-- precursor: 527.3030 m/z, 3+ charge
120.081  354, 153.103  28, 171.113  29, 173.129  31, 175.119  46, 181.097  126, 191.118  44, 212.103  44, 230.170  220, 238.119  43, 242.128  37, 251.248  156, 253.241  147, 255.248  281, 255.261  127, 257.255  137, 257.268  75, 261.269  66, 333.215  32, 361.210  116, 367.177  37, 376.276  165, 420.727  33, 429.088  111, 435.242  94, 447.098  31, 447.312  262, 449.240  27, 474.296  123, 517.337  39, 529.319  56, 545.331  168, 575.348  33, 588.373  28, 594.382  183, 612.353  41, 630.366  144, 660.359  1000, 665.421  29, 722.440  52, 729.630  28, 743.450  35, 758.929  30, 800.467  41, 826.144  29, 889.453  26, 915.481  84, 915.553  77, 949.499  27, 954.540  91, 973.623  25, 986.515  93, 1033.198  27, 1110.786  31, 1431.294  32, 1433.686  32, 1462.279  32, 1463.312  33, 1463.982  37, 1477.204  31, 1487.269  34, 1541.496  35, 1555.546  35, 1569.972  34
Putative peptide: [TMT6plex]-MLADPTGAFAK[TMT6plex]
Posterior probability: 99%
Modifications: a TMT 6/10/11-plex tag on the N-terminus and a TMT 6/10/11-plex tag on K11 | Formula: C66[13C]8H120N14[15N]2O19S | Calculated monoisotopic mass: 1578.8845 Da | Error: +1.7 ppm | Intensity explained: 51% | Bond coverage: 9 of 10 | Taxon: Cyprinodon variegatus | Precursor neutral mass: 1578.887 Da
Peak labels: 376.276 is y1 +K[TMT6plex]; 447.312 is y2 +A; 594.382 is y3 +F; 665.421 is y4 +A; 333.215 is y4++; 722.440 is y5 +G; 361.210 is b1 +[TMT6plex]-M; 474.296 is b2 +L; 545.331 is b3 +A; 660.359 is b4 +D; 915.481 is b7 +PTG; 986.515 is b8 +A; 517.337 is a3; 120.081 is imm. F; 230.170 is cleaved tag

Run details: The sample comes from Cyprinodon variegatus. Experimental condition: run type: fraction series; material: liver; sex: male; TMT mix: 5 ethinyl estradiol 100 ng/L pools and 5 solvent control (DMSO) pools; time: 7 days exposure. Protein digestion was performed with trypsin. Spectrometer: LTQ Orbitrap Elite.